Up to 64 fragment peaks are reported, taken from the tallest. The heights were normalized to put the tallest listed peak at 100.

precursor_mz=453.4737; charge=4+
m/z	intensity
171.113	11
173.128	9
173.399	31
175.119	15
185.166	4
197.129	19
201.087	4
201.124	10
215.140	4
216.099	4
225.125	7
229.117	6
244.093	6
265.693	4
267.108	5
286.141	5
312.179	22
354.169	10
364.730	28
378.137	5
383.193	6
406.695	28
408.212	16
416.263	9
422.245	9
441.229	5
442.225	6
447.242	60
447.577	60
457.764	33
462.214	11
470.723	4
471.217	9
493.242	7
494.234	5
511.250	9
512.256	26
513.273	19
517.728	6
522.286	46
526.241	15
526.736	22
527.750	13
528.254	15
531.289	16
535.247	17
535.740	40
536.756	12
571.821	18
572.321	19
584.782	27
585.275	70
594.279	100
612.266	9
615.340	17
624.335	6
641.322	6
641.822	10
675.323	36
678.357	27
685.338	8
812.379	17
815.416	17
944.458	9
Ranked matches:
- QLEASLVQ[Deamidated]Q[Deamidated]HYAEHR 0.90
Mods: deamidation on Q8 and deamidation on Q9; Formula: C78H119N23O27; Theoretical neutral mass: 1809.8646 Da; Explained intensity: 32%; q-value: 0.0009; Species: Ferrimicrobium acidiphilum; Stretches of unproven order: Q1-A4
Assigned peaks: 175.119 y1 | 225.125 b2-NH3 | 312.179 y2 | 354.169 b3-NH3 | 406.695 y6++ | 441.229 y3 | 442.225 b4 | 462.214 y7-H2O++ | 471.217 y7++ | 511.250 b5-H2O | 512.256 y4 | 526.736 y8-H2O++ | 535.740 y8++ | 585.275 y9++ | 624.335 b6-H2O | 641.322 b11-H2O++ | 641.822 y10++ | 675.323 y5 | 685.338 y11++ | 812.379 y6

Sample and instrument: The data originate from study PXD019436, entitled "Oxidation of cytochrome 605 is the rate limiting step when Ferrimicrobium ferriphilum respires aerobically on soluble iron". Sample from Ferrimicrobium acidiphilum DSM 19497. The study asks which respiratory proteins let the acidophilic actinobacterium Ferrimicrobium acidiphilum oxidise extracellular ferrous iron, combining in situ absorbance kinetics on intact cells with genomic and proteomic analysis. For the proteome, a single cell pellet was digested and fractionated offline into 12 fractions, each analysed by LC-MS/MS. Recorded for this sample: run type: fraction series; strain: DSM 19497; material: cells; fraction: basic reverse phase fraction 05. Digest: trypsin. The fragmentation method was HCD, and the measurements were made on Orbitrap Fusion.